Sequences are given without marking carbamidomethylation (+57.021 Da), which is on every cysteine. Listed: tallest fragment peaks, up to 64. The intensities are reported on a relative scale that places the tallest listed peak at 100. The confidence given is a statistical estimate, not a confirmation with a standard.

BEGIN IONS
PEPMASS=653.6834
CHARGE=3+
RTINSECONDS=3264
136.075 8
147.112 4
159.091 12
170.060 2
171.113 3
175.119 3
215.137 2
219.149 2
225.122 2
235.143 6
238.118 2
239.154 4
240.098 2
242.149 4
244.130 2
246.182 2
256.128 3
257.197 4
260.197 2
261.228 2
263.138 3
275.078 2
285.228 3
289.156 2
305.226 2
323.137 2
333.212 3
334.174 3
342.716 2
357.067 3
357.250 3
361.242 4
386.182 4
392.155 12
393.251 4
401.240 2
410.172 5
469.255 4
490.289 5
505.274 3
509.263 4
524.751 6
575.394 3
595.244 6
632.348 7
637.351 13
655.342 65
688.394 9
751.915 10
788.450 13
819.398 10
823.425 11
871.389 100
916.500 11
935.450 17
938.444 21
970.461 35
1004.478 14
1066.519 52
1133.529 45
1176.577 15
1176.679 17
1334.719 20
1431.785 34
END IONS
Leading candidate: AAWGAAPASVDDVKQVFVK - 0.99
PTMs: none | Chemical formula: C90H139N23O26 | Theoretical neutral mass: 1958.0262 Da | Mass error: +1.1 ppm | Matched intensity: 17% | From protein: methylenetetrahydrofolate reductase (NADH) (CHLRE_10g433600v5, A0A2K3DA10) | Residues: 388-406 | Species: Chlamydomonas reinhardtii | Precursor neutral mass: 1958.028 Da | Residues whose order the peaks leave open: A1-G4, V10-V16
Identified fragments: {"y(1) +K": 147.112, "y(2) +V": 246.182, "y(3) +F": 393.251, "y(10)": 1176.679, "y(11)++ +S": 632.348, "y(12) +A": 1334.719, "y(13) +P": 1431.785, "y(14)++ +A": 751.915, "b(4)": 386.182, "W immonium": 159.091}
Looks chimeric with: AVYVSEADFFR, charge 2, m/z 652.32; its peaks: b(2) 171.113, y(1) 175.119, b(3) 334.174, y(3) 469.255, y(7) 871.389, y(8) 970.461, y(9) 1133.529

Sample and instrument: The analysed material came from Chlamydomonas reinhardtii. Conditions of this sample: material: cells, membrane-enriched pellet; treatment: UV-B; time: 16 h; medium: High Salt Medium. Digest: trypsin. Tandem mass spectra were obtained on Q Exactive HF.